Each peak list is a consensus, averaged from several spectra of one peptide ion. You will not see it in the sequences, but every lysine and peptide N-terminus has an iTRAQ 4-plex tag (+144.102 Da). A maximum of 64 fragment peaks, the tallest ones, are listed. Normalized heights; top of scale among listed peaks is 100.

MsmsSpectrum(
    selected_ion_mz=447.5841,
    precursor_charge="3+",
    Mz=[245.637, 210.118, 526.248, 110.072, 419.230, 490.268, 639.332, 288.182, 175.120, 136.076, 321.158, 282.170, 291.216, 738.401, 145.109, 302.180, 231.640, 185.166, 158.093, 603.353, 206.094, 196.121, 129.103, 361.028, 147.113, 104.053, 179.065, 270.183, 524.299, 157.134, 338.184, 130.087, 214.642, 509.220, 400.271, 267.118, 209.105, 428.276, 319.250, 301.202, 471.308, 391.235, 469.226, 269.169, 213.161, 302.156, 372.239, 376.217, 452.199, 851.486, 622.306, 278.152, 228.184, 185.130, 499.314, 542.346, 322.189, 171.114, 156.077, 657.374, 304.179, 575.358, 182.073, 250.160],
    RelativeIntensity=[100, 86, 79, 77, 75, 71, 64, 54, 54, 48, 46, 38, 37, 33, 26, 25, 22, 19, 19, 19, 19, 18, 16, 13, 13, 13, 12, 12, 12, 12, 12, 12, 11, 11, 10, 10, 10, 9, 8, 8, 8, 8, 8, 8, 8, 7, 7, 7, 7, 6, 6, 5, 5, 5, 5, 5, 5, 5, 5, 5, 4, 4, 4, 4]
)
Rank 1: HHAIVLGMYR, 0.99
Mods: only the fixed ones | Calculated mass: 1339.7305 Da | Intensity explained: 74% | Cleavages seen: 9 of 9
Ion assignments: b3^2 (245.637), b2^2 (210.118), y4 (526.248), immonium H (110.072), b2 (419.230), b3 (490.268), y5 (639.332), y1 (175.120), immonium Y (136.076), y2-NH3 (321.158), b1 (282.170), y6 (738.401), whole tag (145.109), b4^2 (302.180), internal IV-CO (185.166), y1-NH3 (158.093), b4 (603.353), immonium M (104.053), internal VLG (270.183), internal AI-CO (157.134), y2 (338.184), y4-NH3 (509.220), internal HA (209.105), a2 (391.235), y3 (469.226), internal IV (213.161), internal LGM (302.156), y3-NH3 (452.199), y7 (851.486), y5-NH3 (622.306), internal AI (185.130), internal HAI (322.189), internal LG (171.114), a4 (575.358)

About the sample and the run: The sample comes from Plasmodium falciparum. Fragmentation by HCD.